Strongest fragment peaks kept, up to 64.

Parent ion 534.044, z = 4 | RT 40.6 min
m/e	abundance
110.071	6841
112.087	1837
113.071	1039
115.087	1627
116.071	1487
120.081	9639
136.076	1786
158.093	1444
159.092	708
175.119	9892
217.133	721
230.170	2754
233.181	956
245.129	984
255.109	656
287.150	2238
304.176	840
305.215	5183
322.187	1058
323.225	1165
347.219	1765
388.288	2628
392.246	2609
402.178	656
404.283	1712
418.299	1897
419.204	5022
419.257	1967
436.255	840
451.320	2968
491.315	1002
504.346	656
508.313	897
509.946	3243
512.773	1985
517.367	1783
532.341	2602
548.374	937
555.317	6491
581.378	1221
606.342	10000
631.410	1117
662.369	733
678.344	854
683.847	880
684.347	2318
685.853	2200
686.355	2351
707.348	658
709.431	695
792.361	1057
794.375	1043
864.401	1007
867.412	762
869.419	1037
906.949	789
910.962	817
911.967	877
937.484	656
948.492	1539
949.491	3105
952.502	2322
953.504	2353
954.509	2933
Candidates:
#1 (tmtpro)-SVDFRDPFEK(tmtpro)ER, strong
Modified residues: a TMTpro tag on the N-terminus and a TMTpro tag on K10
Monoisotopic mass: 2132.1511 Da
Cleavages seen: 5 of 11
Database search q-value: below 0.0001
Organism: Homo sapiens
Residues the ladder does not order: F4-D6, P7-E11
Matched peaks:
175.119,y1
555.317,y6++
509.946,y9+++
392.246,b1
491.315,b2
606.342,b3
512.773,b6++
158.093,y1-NH3
419.204,internal-DFR
112.087,Imm-R-NH3
120.081,Imm-F
305.215,cleaved tag

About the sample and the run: Sample: Homo sapiens. Recorded for this sample: strain: LNCaP; material: nuclear lysate. enzyme=trypsin. Peptides were fragmented with HCD and the spectra were recorded on Orbitrap Exploris 480.